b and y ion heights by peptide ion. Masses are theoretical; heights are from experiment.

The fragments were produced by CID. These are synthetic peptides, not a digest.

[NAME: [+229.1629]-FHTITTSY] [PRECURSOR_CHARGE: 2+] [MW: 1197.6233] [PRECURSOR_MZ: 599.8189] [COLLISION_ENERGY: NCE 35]
No.,m/z,I(rel),ion
1,182.081,0.045,y1
2,269.113,0.273,y2
3,364.718,0.250,b4^2
4,370.161,0.114,y3
5,377.239,0.023,b1
6,415.242,0.477,b5^2
7,465.766,0.273,b6^2
8,471.209,0.273,y4
9,509.282,0.636,b7^2
10,514.298,0.159,b2
11,584.293,0.068,y5
12,615.345,0.159,b3
13,685.340,0.045,y6
14,728.429,1.000,b4
15,822.399,0.091,y7
16,829.477,0.500,b5
17,930.525,0.136,b6
18,1017.557,0.023,b7
END

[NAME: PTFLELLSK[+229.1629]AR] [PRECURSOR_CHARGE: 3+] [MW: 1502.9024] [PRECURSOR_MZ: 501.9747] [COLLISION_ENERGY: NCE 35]
No.,m/z,I(rel),ion
1,199.108,0.040,b2
2,345.727,0.030,y4^2
3,346.176,0.040,b3
4,402.269,0.050,y5^2
5,458.811,0.070,y6^2
6,459.260,0.110,b4
7,523.332,0.190,y7^2
8,579.874,0.240,y8^2
9,588.303,0.030,b5
10,653.408,1.000,y9^2
11,701.387,0.010,b6
12,703.932,0.430,y10^2
END

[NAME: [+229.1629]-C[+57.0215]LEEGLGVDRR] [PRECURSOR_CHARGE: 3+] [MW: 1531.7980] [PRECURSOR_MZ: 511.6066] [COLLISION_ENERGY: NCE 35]
No.,m/z,I(rel),ion
1,166.114,0.780,y2^2
2,175.119,0.290,y1
3,223.627,0.020,y3^2
4,273.161,0.040,y4^2
5,301.672,0.090,y5^2
6,331.220,0.190,y2
7,358.214,0.070,y6^2
8,386.725,1.000,y7^2
9,390.201,0.100,b1
10,446.247,0.070,y3
11,451.246,0.540,y8^2
12,503.285,0.450,b2
13,545.315,0.030,y4
14,572.309,0.080,y10^2
15,602.337,0.090,y5
16,632.328,0.500,b3
17,679.850,0.400,b10^2
18,715.421,0.010,y6
19,761.370,0.400,b4
20,772.442,0.020,y7
21,818.392,0.300,b5
22,931.476,0.070,b6
23,988.497,0.050,b7
24,1087.566,0.020,b8
25,1202.592,0.510,b9
END

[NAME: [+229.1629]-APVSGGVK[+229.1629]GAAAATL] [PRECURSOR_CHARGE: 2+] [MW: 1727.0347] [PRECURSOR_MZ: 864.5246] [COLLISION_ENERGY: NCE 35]
No.,m/z,I(rel),ion
1,301.207,0.180,b1
2,398.260,0.030,b2
3,446.261,0.020,y5
4,497.328,0.070,b3
5,515.827,0.020,y9^2
6,544.337,0.020,y10^2
7,572.848,0.050,y11^2
8,574.320,0.010,y7
9,577.869,0.110,b8^2
10,584.361,0.080,b4
11,606.379,0.080,b9^2
12,616.364,0.020,y12^2
13,641.382,0.240,b5
14,665.898,0.030,y13^2
15,677.416,0.450,b11^2
16,698.403,0.160,b6
17,712.935,0.570,b12^2
18,714.425,0.100,y14^2
19,748.453,1.000,b13^2
20,797.472,0.100,b7
21,798.977,0.750,b14^2
22,931.577,0.090,y8
23,1030.646,0.040,y9
24,1087.667,0.030,y10
25,1144.689,0.100,y11
26,1154.730,0.030,b8
27,1211.751,0.020,b9
28,1231.721,0.120,y12
29,1282.788,0.030,b10
30,1330.789,0.020,y13
31,1353.825,0.010,b11
32,1427.842,0.380,y14
END

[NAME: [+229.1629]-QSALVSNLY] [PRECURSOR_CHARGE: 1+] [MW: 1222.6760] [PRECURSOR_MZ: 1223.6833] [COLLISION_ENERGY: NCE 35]
No.,m/z,I(rel),ion
1,358.229,0.094,b1
2,445.261,0.234,b2
3,516.298,0.547,b3
4,629.382,0.906,b4
5,728.450,1.000,b5
6,815.482,0.312,b6
7,929.525,0.594,b7
8,1042.609,0.609,b8
END

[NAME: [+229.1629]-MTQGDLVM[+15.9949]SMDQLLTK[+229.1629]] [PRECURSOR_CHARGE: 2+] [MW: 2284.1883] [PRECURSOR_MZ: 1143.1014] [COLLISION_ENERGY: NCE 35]
No.,m/z,I(rel),ion
1,361.211,0.060,b1
2,376.276,0.160,y1
3,462.258,0.050,b2
4,477.323,0.240,y2
5,590.407,0.340,y3
6,647.338,0.060,b4
7,656.346,0.030,y9^2
8,703.492,0.120,y4
9,705.880,0.010,y10^2
10,762.365,1.000,b5
11,831.550,0.630,y5
12,875.449,0.310,b6
13,912.476,0.030,y14^2
14,946.577,0.300,y6
15,963.000,0.070,y15^2
16,974.518,0.550,b7
17,1077.618,0.170,y7
18,1121.553,0.220,b8
19,1164.650,0.220,y8
20,1208.585,0.050,b9
21,1311.685,0.170,y9
22,1339.626,0.060,b10
23,1410.753,0.080,y10
24,1454.653,0.390,b11
25,1523.837,0.340,y11
26,1582.711,0.050,b12
27,1638.864,0.020,y12
28,1695.795,0.150,b13
29,1808.879,0.080,b14
30,1823.944,0.020,y14
31,1909.927,0.050,b15
32,1924.992,0.060,y15
END

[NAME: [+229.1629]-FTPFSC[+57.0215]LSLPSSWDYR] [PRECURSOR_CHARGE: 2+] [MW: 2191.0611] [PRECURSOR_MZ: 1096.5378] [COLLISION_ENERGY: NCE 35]
No.,m/z,I(rel),ion
1,338.182,0.490,y2
2,377.239,0.220,b1
3,453.209,0.030,y3
4,478.286,0.390,b2
5,555.764,0.030,y9^2
6,639.289,0.030,y4
7,692.322,0.010,y11^2
8,722.407,0.100,b4
9,726.321,0.040,y5
10,809.440,0.100,b5
11,813.353,0.040,y6
12,908.422,0.030,y15^2
13,910.405,1.000,y7
14,969.470,0.150,b6
15,1023.489,0.180,y8
16,1110.521,0.200,y9
17,1169.586,0.380,b8
18,1223.605,0.120,y10
19,1282.670,0.570,b9
20,1379.723,0.020,b10
21,1383.636,0.110,y11
22,1466.755,0.050,b11
23,1470.668,0.150,y12
24,1553.787,0.030,b12
25,1617.737,0.040,y13
26,1714.789,0.680,y14
27,1739.866,0.020,b13
28,1815.837,0.200,y15
29,1854.893,0.620,b14
END

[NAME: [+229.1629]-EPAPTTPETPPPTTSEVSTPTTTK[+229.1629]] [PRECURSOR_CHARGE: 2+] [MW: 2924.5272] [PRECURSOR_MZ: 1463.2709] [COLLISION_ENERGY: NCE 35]
No.,m/z,I(rel),ion
1,456.266,0.030,b2
2,477.323,0.010,y2
3,527.303,0.130,b3
4,578.371,0.030,y3
5,679.419,0.010,y4
6,725.403,0.090,b5
7,776.472,0.390,y5
8,826.451,0.250,b6
9,838.451,0.030,y14^2
10,877.519,0.090,y6
11,886.978,0.150,y15^2
12,964.551,0.240,y7
13,1050.549,0.030,y18^2
14,1052.546,0.200,b8
15,1063.620,0.090,y8
16,1153.594,0.560,b9
17,1192.662,0.030,y9
18,1200.123,0.070,y21^2
19,1250.647,0.030,b10
20,1279.694,0.100,y10
21,1284.168,0.170,y23^2
22,1347.699,0.010,b11
23,1380.742,0.050,y11
24,1481.790,0.010,y12
25,1545.800,0.030,b13
26,1578.842,0.110,y13
27,1646.848,0.020,b14
28,1675.895,0.170,y14
29,1772.948,1.000,y15
30,1862.922,0.050,b16
31,1873.996,0.140,y16
32,1961.990,0.080,b17
END

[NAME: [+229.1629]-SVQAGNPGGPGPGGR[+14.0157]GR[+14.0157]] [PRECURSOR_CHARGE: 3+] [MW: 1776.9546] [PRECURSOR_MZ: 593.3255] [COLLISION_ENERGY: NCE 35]
No.,m/z,I(rel),ion
1,189.135,0.020,y1
2,237.151,0.010,y4^2
3,246.156,0.020,y2
4,314.188,0.120,y6^2
5,317.202,0.100,b1
6,342.699,0.020,y7^2
7,391.225,0.210,y8^2
8,416.273,0.090,y3
9,419.736,0.090,y9^2
10,448.246,0.020,y10^2
11,473.294,0.050,y4
12,496.773,0.380,y11^2
13,530.316,0.040,y5
14,544.329,0.280,b3
15,553.794,0.140,y12^2
16,582.305,0.230,y13^2
17,615.366,0.120,b4
18,617.824,0.130,y14^2
19,627.369,0.100,y6
20,672.388,0.230,b5
21,681.853,0.080,y15^2
22,684.390,0.030,y7
23,731.387,0.190,y16^2
24,766.910,0.080,b15^2
25,781.443,0.110,y8
26,786.431,1.000,b6
27,795.421,0.150,b16^2
28,838.464,0.030,y9
29,883.484,0.020,b7
30,895.486,0.030,y10
31,940.505,0.100,b8
32,997.526,0.180,b9
33,1151.601,0.030,b11
END